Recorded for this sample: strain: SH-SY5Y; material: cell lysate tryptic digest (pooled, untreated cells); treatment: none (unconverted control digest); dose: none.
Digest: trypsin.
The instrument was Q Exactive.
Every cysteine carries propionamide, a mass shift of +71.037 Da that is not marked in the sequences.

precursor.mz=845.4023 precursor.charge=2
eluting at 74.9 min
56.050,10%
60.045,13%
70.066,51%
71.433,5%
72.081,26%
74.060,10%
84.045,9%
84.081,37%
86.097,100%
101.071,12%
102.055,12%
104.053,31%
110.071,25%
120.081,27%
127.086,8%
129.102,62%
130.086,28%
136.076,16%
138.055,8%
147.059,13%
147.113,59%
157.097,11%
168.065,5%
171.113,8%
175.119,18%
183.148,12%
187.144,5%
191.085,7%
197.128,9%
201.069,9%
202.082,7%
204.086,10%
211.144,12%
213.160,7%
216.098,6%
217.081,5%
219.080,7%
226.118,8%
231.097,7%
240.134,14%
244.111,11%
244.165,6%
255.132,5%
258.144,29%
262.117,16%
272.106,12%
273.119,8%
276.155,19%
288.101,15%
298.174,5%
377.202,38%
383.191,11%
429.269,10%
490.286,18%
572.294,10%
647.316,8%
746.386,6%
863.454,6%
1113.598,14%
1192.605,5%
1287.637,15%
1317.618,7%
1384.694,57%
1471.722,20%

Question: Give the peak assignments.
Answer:
mz,ion
60.045,Imm-S
70.066,Imm-P
74.060,Imm-T
84.045,Imm-E-H2O
84.081,Imm-K-NH3
86.097,Imm-L/I
102.055,Imm-E
104.053,Imm-M
110.071,Imm-H
129.102,y1-H2O
130.086,y1-NH3
147.113,y1
191.085,a2
201.069,b2-H2O
219.080,b2
231.097,int. TE
244.111,int. PC-CO
258.144,y2-H2O
272.106,int. PC
276.155,y2
288.101,b3-H2O
377.202,y3
490.286,y4
863.454,y7
1113.598,y9
1287.637,y10
1384.694,y11
1471.722,y12

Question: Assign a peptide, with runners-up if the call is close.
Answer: MSSPCHIEMILTEK
Match probability: 99%
Lower-ranked matches: none close

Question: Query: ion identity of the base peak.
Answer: mz=86.097; ion=Imm-L/I; description=the immonium ion of leucine or isoleucine